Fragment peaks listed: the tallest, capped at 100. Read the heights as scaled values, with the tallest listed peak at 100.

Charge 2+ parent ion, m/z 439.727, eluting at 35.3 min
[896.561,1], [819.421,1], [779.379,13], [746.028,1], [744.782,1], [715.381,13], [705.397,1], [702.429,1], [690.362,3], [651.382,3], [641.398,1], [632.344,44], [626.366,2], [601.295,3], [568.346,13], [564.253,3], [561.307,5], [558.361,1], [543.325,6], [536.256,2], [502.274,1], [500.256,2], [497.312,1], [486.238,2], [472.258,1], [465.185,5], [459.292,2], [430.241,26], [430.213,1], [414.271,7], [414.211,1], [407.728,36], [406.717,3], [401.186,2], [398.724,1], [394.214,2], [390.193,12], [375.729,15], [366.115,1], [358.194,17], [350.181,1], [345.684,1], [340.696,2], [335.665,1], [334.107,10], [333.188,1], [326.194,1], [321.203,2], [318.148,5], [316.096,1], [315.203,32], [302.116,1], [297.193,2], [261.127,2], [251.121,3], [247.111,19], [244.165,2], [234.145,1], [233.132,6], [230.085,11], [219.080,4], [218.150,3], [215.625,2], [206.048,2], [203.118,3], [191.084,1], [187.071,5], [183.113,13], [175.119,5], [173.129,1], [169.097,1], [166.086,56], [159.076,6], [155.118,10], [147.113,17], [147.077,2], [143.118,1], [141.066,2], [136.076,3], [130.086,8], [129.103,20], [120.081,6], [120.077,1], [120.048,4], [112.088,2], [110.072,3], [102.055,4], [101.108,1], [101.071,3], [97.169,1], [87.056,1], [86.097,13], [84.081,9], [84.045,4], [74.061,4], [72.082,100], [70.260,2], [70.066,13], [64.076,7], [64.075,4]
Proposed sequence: VM[Oxidation]AM[Oxidation]VPAK
Reliability: 0.99
Other candidates: none in contention
Chemical formula: C37H67N9O11S2
Calculated mass: 877.4401 Da
Bond coverage: 7 of 7
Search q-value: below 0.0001
Measured neutral mass: 877.439 Da
Order taken from the database: none
Peak identities: {"70.07": "P immonium", "72.08": "V immonium", "84.08": "K-NH3 immonium", "101.11": "K immonium", "129.10": "y1-H2O+", "130.09": "y1-NH3+", "147.11": "y1+", "169.10": "int(PA)", "183.11": "b2-CH4SO+", "191.08": "int(M[Oxidation]A-CO)", "218.15": "y2+", "219.08": "int(M[Oxidation]A)", "247.11": "b2+", "297.19": "y3-H2O+", "315.20": "y3+", "318.15": "b3+", "358.19": "y7-CH4SO++", "366.12": "int(M[Oxidation]AM[Oxidation])", "390.19": "y7++", "401.19": "b4-CH4SO+", "407.73": "precursor-CH4SO++", "414.27": "y4+", "465.19": "b4+", "497.31": "y5-CH4SO+", "500.26": "b5-CH4SO+", "536.26": "a5+", "561.31": "y5+", "564.25": "b5+", "568.35": "y6-CH4SO+", "632.34": "y6+", "715.38": "y7-CH4SO+", "779.38": "y7+"}

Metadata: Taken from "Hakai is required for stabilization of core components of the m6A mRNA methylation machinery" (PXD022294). Material from Drosophila melanogaster was analysed. Recorded for this sample: strain: S2R+; material: cells; genotype: control knockdown (lacZ dsRNA). Proteolysis: trypsin. Data were collected with HCD fragmentation on Q Exactive Plus.